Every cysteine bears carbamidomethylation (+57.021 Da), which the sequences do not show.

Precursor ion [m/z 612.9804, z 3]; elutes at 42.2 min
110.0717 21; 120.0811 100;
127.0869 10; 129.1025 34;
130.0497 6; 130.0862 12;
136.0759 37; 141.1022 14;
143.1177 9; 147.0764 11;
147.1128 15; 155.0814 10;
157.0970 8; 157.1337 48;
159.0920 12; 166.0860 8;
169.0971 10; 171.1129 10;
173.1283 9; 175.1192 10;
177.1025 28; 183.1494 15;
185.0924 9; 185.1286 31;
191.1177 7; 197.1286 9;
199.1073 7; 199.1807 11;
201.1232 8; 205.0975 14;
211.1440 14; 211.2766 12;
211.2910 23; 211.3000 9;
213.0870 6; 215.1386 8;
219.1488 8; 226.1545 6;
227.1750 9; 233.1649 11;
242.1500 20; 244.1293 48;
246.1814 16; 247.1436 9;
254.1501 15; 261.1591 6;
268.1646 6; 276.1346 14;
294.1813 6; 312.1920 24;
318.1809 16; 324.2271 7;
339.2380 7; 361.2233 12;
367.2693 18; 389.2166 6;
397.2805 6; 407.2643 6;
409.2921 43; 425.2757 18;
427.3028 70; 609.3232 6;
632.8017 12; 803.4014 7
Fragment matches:
147.11 → y1
246.18 → y2
609.32 → y5
803.40 → y7
632.80 → y11^2+
185.13 → b2
242.15 → b3
389.22 → b4
129.10 → y1-H2O
130.09 → y1-NH3
157.13 → a2
361.22 → a4
276.13 → internal AGF
318.18 → internal GFL
110.07 → imm(H)
120.08 → imm(F)
136.08 → imm(Y)
Top candidate: LAGFLAPSNYGHSFEVK (confidence 99%)
Modifications: none
Backbone bonds with an ion: 8 of 16
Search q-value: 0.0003

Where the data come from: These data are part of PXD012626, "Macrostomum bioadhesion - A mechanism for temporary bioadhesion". This sample is of Macrostomum lignano origin. Sample conditions: strain: DV1. Protein digestion was performed with trypsin. Peptides were fragmented with HCD and the spectra were recorded on Q Exactive.